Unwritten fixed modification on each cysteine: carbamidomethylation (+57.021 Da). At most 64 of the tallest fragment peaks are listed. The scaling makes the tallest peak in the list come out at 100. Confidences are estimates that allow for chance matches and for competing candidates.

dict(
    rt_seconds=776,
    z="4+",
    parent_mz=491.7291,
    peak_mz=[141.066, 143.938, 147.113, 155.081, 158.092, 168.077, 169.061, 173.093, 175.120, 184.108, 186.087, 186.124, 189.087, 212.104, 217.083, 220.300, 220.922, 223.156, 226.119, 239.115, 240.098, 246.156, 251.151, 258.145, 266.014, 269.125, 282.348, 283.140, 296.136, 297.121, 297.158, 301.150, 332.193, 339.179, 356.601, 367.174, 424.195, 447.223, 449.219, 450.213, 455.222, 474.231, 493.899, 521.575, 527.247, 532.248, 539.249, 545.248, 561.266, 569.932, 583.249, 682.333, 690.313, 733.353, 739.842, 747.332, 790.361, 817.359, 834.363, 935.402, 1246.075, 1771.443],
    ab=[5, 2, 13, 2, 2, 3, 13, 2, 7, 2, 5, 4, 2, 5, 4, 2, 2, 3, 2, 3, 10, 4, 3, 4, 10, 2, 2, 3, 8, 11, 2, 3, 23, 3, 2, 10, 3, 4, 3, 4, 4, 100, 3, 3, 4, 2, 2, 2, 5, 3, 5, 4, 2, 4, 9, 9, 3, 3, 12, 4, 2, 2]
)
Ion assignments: 147.11 [y1] | 332.19 [y3] | 447.22 [y4] | 561.27 [y5] | 690.31 [y6] | 747.33 [y7] | 834.36 [y8] | 935.40 [y9] | 532.25 [y10++] | 682.33 [y13++] | 455.22 [y13+++] | 739.84 [y14++] | 790.36 [y15++] | 527.25 [y15+++] | 569.93 [y17+++] | 186.09 [b2] | 258.15 [y2-NH3] | 817.36 [y16-NH3++] | 168.08 [b2-H2O] | 169.06 [b2-NH3] | 239.12 [b3-H2O] | 240.10 [b3-NH3] | 296.14 [b4-H2O] | 297.12 [b4-NH3] | 367.17 [b5-H2O] | 583.25 [b7-H2O] | 158.09 [a2] | 155.08 [int. AT-H2O] | 173.09 [int. AT] | 186.12 [int. GK] | 189.09 [int. TS] | 217.08 [int. TN[+0.9840]] | 301.15 [int. N[+0.9840]GK]
Suggested sequence: QGAGATN[+0.9840]GKDKTSGENDGQK (98%)
Elemental formula: C76H126N26O35
Monoisotopic mass: 1962.8879 Da
Precursor mass error: -0.3 ppm
Intensity explained: 51%
Protein: Calmodulin regulator protein PCP4 (PCP4, P48539)
Protein's organism: Homo sapiens
Stretches of unproven order: Q1-G2, G4-A5, G8-D10, G18-Q19

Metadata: Species of origin: Homo sapiens. Sample conditions: material: prostate tissue; clinical group: benign prostatic hyperplasia. Protein cleavage by trypsin. Precursors were fragmented using HCD; instrument: Q Exactive.